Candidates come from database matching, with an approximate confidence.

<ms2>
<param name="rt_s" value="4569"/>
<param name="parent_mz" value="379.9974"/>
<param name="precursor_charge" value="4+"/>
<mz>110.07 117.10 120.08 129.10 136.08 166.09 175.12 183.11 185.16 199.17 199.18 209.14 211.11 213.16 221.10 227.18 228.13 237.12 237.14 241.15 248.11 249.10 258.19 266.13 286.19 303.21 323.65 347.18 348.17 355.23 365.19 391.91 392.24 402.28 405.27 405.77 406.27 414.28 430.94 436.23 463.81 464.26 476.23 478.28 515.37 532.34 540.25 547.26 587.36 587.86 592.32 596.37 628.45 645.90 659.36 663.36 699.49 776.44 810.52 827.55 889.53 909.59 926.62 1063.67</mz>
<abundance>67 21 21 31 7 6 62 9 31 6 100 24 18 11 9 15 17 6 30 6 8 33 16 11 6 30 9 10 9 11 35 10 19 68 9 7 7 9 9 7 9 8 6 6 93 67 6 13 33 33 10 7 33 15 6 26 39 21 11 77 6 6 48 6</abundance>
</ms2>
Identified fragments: 110.07 immonium H | 175.12 y1 | 185.16 internal IV-CO | 199.18 a2 | 209.14 internal HV-CO | 213.16 internal IV | 227.18 b2 | 228.13 internal VQ | 237.14 internal HV | 258.19 y4^2 | 266.13 internal QH | 286.19 y2-NH3 | 303.21 y2 | 355.23 y9^3 | 365.19 internal VQH | 402.28 y3 | 405.77 y7-NH3^2 | 414.28 y7^2 | 430.94 y11^3 | 436.23 internal HVQA | 463.81 y8^2 | 464.26 internal VQHV | 478.28 internal IVQH | 515.37 y4 | 532.34 y9^2 | 587.86 y10-NH3^2 | 596.37 y10^2 | 628.45 y5 | 645.90 y11^2 | 699.49 y6 | 810.52 y7-NH3 | 827.55 y7 | 889.53 b8 | 909.59 y8-NH3 | 926.62 y8 | 1063.67 y9
Best hit: LIVQHVQALLVKR 99%
Modified residues: none
Formula: C70H125N21O16
Share of listed intensity explained: 73%
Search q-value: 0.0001
Protein match: Retinal-specific phospholipid-transporting ATPase ABCA4 (ABCA4, F1MWM0)
Protein positions: 1348-1360
Measured neutral mass: 1515.960 Da
Order not fixed by the main ion series: none

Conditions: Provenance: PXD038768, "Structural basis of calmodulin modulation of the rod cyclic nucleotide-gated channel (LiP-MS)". In terms of species, the sample is from Bos taurus. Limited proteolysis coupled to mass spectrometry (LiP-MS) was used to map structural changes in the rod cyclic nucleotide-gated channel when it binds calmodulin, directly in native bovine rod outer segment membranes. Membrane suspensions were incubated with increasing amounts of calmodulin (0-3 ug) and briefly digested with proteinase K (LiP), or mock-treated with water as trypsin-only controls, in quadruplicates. The sample: material: rod outer segment membranes. Enzyme: trypsin. Instrument: Orbitrap Exploris 480, HCD.